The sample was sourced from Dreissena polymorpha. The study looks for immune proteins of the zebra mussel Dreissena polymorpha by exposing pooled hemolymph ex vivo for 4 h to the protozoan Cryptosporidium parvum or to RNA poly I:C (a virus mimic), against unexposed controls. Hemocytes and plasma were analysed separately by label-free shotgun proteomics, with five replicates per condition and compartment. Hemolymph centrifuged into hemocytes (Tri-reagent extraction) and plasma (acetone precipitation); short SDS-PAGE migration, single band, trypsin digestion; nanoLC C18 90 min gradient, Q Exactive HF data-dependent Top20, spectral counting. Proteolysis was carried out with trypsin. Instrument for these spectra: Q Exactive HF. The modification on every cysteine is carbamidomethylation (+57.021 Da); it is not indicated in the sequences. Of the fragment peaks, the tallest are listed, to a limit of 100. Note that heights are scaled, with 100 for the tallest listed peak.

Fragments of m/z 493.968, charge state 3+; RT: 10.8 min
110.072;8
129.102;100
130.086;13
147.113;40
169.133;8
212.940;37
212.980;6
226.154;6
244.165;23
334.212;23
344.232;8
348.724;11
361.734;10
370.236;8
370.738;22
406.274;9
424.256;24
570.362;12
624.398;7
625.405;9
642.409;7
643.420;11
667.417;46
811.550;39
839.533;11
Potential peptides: {"KPATVSTKPPTKPK": "90%"}
Matched intensity: 58%
Bond coverage: 5 of 13
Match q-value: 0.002
Source protein: Microtubule-associated protein futsch (DPMN_103399, A0A9D4H9P8)
Species: Dreissena polymorpha
Residues whose order the peaks leave open: K1-P2, A3-K8, P10-K12
Marked peaks: 129.102 (y1-H2O), 130.086 (y1-NH3), 147.113 (y1), 226.154 (b2), 244.165 (y2), 334.212 (y6++), 424.256 (int. TKPP), 570.362 (y5), 667.417 (y6)